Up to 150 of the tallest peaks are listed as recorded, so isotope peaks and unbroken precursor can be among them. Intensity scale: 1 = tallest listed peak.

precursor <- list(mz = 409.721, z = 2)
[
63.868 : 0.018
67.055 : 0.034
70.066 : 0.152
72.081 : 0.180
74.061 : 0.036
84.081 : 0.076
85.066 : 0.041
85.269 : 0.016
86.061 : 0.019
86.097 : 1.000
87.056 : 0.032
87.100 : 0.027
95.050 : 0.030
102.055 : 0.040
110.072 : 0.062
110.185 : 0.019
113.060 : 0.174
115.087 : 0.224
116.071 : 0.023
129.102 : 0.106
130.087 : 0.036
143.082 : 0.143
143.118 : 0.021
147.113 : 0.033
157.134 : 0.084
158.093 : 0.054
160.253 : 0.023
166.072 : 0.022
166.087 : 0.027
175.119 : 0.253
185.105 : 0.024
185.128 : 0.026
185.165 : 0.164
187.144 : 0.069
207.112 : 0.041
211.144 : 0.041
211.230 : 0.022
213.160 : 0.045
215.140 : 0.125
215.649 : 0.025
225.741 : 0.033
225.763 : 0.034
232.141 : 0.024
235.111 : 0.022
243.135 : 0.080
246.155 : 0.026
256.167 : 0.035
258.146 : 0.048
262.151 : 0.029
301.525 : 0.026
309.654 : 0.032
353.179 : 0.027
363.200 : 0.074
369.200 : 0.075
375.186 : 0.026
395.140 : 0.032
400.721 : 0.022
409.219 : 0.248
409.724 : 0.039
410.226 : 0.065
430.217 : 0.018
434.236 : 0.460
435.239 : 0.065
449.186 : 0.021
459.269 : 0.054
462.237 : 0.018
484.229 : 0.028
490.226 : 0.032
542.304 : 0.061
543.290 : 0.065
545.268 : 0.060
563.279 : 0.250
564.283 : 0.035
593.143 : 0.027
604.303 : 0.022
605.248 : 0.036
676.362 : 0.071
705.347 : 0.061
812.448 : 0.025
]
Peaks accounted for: 175.119 (y1) | 262.151 (y2) | 363.200 (y3) | 434.236 (y4) | 563.279 (y5) | 676.362 (y6) | 143.082 (b2) | 256.167 (b3) | 158.093 (y1-NH3) | 545.268 (y5-H2O) | 115.087 (a2) | 400.721 (parent-H2O++) | 409.724 (parent++) | 157.134 (internal-AL-CO) | 185.128 (internal-AL) | 215.140 (internal-LE-CO) | 243.135 (internal-LE) | 74.061 (imm T) | 86.097 (imm L/I) | 102.055 (imm E) | 87.100 (imm L/I isotope) | 435.239 (y4 isotope) | 564.283 (y5 isotope)
Hits:
- AALEATSR (prob. 0.99)
Elemental formula: C33H59N11O13
Calculated monoisotopic mass: 817.4294 Da
Bond coverage: 6 of 7
Protein match: Enoyl-[acyl-carrier-protein] reductase [NADH] (fabI, A0ABY6I3I3)
Neutral mass: 817.427 Da

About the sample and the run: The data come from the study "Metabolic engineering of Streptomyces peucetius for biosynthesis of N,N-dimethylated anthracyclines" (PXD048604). The sample was taken from Streptomyces peucetius subsp. caesius. Biomass lysed in SDS buffer, chloroform-methanol precipitation, RapiGest, DTT/iodoacetamide, trypsin digestion, StageTip C18 desalting; nanoLC (HSS T3 C18) on Q Exactive HF, positive DDA, MaxQuant LFQ. Cleaved with trypsin. Data were collected with HCD fragmentation on Q Exactive HF.